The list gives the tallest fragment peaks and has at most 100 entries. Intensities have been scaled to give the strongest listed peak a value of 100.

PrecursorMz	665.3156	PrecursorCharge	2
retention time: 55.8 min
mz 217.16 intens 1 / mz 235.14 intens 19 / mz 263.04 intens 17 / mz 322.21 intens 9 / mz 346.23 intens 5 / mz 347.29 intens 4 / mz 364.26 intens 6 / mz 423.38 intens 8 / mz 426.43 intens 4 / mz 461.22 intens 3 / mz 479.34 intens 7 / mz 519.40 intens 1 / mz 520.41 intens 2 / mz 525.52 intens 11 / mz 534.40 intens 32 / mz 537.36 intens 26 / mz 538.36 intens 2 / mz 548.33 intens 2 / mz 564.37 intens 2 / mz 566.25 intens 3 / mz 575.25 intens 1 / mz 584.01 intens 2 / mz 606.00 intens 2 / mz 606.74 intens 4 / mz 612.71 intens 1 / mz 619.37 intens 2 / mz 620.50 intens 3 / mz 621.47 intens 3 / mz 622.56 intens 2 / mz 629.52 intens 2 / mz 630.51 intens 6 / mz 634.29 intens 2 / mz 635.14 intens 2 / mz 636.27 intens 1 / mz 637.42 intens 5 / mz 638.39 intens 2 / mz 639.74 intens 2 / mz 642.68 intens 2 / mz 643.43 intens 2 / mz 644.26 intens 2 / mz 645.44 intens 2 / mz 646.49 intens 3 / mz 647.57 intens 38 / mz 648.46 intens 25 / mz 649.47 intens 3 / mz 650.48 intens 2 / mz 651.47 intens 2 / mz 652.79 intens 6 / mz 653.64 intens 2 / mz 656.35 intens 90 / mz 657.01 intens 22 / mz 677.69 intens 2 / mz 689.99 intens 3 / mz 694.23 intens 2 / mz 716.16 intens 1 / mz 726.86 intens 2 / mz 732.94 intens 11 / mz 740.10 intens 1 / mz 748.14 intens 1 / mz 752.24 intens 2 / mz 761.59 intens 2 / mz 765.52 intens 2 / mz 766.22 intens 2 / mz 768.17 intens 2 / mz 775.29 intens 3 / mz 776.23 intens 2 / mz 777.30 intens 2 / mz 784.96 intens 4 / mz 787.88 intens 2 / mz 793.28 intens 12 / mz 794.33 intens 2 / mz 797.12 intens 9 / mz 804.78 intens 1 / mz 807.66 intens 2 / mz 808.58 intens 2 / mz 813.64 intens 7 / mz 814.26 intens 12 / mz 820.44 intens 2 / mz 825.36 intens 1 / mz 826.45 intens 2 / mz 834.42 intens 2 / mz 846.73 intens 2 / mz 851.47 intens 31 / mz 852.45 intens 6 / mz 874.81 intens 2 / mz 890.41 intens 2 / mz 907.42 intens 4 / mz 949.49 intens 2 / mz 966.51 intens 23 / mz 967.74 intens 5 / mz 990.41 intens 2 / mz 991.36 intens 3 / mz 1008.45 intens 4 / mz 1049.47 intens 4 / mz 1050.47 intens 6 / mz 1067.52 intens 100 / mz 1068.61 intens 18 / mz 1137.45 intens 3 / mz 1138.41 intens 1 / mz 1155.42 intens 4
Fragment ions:
- 1067.52: y8
- 656.35: precursor-H2O++
- 534.40: y8++
- 851.47: y6
- 537.36: y4
- 966.51: y7
- 235.14: a2
- 1068.61: y8 iso1
- 263.04: b2
- 793.28: b6
- 525.52: y8-H2O++
- 322.21: y2
- 423.38: y3
- 479.34: b4
- 364.26: b3
- 1050.47: y8-NH3
- 852.45: y6 iso1
- 346.23: b3-H2O
- 1008.45: b8
- 1049.47: y8-H2O
- 1155.42: b9
- 907.42: b7
- 461.22: b4-H2O
- 538.36: y4 iso1
- 794.33: b6 iso1
- 990.41: b8-H2O
- 890.41: b7-NH3
Best hit: YVTDWQNTFR, probability 99%
Precursor error: +1.3 ppm; Intensity explained: 62%; Bond coverage: 7 of 9; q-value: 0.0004; Order taken from the database: Y1-V2, W5-Q6

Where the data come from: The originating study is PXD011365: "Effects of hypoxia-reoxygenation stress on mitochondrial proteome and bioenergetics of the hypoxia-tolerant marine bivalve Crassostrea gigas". The material is from Magallana gigas. The sample: material: gill mitochondria. Proteins were cut into peptides with trypsin. Fragment ions were generated by CID. Fragments were measured at unit resolution, so match them within 0.5 m/z.